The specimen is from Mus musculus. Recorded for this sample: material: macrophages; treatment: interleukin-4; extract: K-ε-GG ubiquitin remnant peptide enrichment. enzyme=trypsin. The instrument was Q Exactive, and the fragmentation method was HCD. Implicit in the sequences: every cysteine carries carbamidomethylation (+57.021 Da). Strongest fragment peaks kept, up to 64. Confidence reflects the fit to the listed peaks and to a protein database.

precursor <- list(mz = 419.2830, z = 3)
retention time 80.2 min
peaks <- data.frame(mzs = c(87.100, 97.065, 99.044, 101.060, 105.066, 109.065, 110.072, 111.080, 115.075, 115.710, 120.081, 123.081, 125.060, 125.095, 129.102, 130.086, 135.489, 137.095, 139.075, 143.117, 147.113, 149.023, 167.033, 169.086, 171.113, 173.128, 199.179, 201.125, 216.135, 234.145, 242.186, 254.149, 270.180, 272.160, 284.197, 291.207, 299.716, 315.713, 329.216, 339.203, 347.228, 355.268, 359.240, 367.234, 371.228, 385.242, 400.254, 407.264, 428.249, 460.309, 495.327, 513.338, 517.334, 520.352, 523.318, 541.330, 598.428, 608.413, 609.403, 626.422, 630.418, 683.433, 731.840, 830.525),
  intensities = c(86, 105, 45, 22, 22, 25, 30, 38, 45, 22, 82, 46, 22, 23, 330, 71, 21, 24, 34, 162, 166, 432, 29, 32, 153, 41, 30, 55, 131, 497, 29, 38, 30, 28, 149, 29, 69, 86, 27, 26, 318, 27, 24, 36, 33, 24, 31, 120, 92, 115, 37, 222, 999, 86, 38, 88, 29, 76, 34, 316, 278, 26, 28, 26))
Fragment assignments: y1 +K = 147.11; y2 +S = 234.15; y3 +L = 347.23; y4 +L = 460.31; y5 +G = 517.33; y6 +L = 630.42; y6++ = 315.71; b2 +LK = 242.19; b3 +I = 355.27; b5 +AS = 513.34; b6 +L = 626.42; y1-H2O = 129.10; y1-NH3 = 130.09; y2-H2O = 216.14; y2-NH3++ = 109.07; y3-H2O = 329.22; b5-H2O = 495.33; b6-H2O = 608.41; a6 = 598.43; internal-LG-CO = 143.12; internal-LG = 171.11; internal-IAS-H2O = 254.15; internal-IAS = 272.16; internal-LLG = 284.20; internal-SLLG = 371.23; internal-IASL = 385.24; internal-KIAS = 400.25
Rank 1: LKIASLLGLLSK
Confidence: 99%
Could also be: nothing close
Modifications: none | Elemental formula: C59H110N14O15 | Precursor mass error: -0.3 ppm | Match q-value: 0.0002 | Source protein: Integrator complex subunit 4 (Ints4, Q8CIM8) | Residues: 91-102